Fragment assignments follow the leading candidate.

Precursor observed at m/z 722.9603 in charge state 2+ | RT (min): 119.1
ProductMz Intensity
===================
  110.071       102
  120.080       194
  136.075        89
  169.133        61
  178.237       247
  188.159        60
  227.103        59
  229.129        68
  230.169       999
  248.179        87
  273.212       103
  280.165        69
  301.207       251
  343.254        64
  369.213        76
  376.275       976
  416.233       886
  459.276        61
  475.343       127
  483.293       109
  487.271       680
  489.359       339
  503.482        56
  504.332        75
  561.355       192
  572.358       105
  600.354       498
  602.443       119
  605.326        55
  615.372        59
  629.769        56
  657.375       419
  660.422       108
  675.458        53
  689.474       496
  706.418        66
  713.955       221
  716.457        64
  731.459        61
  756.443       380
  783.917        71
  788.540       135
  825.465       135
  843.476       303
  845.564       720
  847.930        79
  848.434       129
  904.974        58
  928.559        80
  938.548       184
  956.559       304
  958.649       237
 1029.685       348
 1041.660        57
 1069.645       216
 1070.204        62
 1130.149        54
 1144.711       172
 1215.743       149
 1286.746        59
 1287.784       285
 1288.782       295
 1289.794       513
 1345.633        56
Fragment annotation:
mz,ion
376.275,y1+ +K[TMT6plex]
489.359,y2+ +L
602.443,y3+ +L
958.649,y6+ +SIR
1029.685,y7+ +A
1144.711,y8+ +D
301.207,b1+ +[TMT6plex]-A
416.233,b2+ +D
487.271,b3+ +A
843.476,b6+ +SIR
956.559,b7+ +L
1069.645,b8+ +L
825.465,b6-H2O+
938.548,b7-H2O+
273.212,a1+
459.276,a3+
928.559,a7+
1041.660,a8+
713.955,precursor-H2O++
230.169,whole tag
Proposed peptides: {"[TMT6plex]-ADASIRLLK[TMT6plex]": 0.65, "other": 0.35}
Neutral mass: 1443.906 Da

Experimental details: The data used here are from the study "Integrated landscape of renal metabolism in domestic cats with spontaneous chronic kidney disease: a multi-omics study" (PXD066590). Source species: Felis catus. Sample conditions: material: kidney cortex. enzyme=trypsin. Mass spectrometer: Orbitrap Fusion Lumos.